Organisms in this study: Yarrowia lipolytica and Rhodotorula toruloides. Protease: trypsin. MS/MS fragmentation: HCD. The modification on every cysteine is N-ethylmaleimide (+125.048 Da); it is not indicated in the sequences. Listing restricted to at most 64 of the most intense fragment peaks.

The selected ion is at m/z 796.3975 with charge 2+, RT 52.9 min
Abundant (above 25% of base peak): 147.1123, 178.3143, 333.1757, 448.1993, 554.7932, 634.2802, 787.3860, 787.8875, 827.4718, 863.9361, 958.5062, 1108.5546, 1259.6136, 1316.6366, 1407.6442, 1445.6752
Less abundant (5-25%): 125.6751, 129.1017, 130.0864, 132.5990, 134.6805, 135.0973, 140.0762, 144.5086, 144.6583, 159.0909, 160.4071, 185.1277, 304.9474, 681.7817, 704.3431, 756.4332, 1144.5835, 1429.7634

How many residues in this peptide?
14 residues in total.

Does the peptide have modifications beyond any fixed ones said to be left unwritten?
Nope.

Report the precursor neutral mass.
1590.780 Da, where the mass equals 2 times (m/z − 1.00728).

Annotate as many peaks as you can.
129.1017: y1-H2O; 130.0864: y1-NH3; 147.1123: y1; 159.0909: immonium W; 333.1757: y3; 448.1993: y4; 634.2802: y5; 756.4332: b7; 787.3860: parent-H2O 2+; 787.8875: parent-NH3 2+; 827.4718: b8; 958.5062: b9; 1144.5835: b10; 1259.6136: b11; 1316.6366: b12; 1445.6752: b13

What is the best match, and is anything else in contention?
RTTGIVQAMWDGEK
Probability: 0.99
Next best: nothing close